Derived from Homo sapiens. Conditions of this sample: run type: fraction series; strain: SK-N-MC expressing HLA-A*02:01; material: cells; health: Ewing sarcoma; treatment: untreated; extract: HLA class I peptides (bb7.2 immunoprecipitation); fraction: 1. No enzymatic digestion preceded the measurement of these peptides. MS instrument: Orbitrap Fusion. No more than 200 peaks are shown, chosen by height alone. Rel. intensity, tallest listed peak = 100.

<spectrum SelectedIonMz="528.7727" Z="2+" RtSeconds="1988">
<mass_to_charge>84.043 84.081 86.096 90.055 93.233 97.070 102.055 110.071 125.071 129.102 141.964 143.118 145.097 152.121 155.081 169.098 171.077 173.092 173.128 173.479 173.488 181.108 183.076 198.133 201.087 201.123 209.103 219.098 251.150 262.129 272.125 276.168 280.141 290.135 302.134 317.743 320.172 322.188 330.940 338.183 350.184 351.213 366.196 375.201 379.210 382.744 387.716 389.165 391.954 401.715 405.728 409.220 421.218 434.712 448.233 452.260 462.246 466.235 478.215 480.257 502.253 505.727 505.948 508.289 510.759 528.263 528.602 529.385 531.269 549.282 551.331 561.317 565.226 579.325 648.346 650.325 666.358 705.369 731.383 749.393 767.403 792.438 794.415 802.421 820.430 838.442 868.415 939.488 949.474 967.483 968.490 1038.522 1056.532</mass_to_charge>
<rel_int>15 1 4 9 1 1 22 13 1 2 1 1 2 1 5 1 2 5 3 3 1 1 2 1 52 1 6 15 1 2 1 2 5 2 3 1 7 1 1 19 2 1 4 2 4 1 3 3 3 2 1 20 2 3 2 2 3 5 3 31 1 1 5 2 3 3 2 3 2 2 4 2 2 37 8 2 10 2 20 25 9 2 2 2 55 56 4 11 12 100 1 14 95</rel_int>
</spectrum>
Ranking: {"SLHAAVSTAEA": "confident, 99%"}
Modifications: none
Calculated mass: 1055.5247 Da
Precursor mass error: +5.8 ppm
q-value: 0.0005
Fragment annotation:
b10	967.483
precursor	1056.532
b9	838.442
b9-H2O	820.430
y2-H2O	201.087
b6	579.325
b5	480.257
b8-H2O	749.393
imm(E)	102.055
b4	409.220
b3	338.183
y2	219.098
imm(E-H2O)	84.043
imm(H)	110.071
b10-H2O	949.474
a10	939.488
b7	666.358
b8	767.403
y1	90.055
b7-H2O	648.346
b3-H2O	320.172
int. HA	209.103
int. TA	173.092
int. TA-H2O	155.081
int. HAA	280.141
int. HAAV	379.210
imm(L/I)	86.096
a6	551.331
a2	173.128
int. STAE	389.165
int. TAE	302.134
y5	478.215
b5-H2O	462.246
y3	290.135
a5	452.260
b8-H2O²⁺	375.201
int. TA-CO	145.097
b6-H2O	561.317
b2	201.123
int. LH	251.150
int. HA-CO	181.108
int. LHA	322.188
y3-H2O	272.125
b10 M+1	968.490